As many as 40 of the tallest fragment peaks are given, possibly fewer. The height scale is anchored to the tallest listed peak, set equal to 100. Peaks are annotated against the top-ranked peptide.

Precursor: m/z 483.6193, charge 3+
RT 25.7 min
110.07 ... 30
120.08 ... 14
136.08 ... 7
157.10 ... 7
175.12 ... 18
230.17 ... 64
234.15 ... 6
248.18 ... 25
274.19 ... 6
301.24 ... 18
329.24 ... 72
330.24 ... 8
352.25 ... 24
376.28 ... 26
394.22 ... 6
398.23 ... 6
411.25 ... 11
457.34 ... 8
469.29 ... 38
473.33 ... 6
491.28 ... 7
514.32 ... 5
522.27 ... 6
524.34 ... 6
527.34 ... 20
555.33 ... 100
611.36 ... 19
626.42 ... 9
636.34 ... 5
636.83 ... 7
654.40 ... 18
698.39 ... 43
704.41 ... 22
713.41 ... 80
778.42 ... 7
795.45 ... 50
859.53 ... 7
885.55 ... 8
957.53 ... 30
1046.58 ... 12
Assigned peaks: 175.12 = y1 | 274.19 = y2 | 411.25 = y3 | 611.36 = y5 | 698.39 = y6 | 795.45 = y7 | 398.23 = y7(2+) | 329.24 = b1 | 555.33 = b3 | 654.40 = b4 | 394.22 = y3-NH3 | 778.42 = y7-NH3 | 301.24 = a1 | 527.34 = a3 | 522.27 = internal-PSSLH | 110.07 = imm. H | 230.17 = cleaved tag
Assignment: [+229.1629]-VPEVPSSLHVR
Certainty: high
Molecular formula: C62[13C]4H110N17[15N]O18 | Theoretical neutral mass: 1447.8350 Da | Intensity explained: 57% | Backbone bonds with an ion: 8 of 10 | Protein: Neogenin (NEO1, Q92859) | Protein positions: 738-748 | Organism: Homo sapiens | Observed mass: 1447.836 Da | Order taken from the database: P2-E3, S7-L8

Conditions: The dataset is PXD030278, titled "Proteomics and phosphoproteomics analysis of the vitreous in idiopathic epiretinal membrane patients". Organism of origin: Homo sapiens. Conditions of this sample: material: vitreous humor. Peptides were generated by digestion with trypsin. The instrument in this experiment was Orbitrap Exploris 480; ions were fragmented by HCD.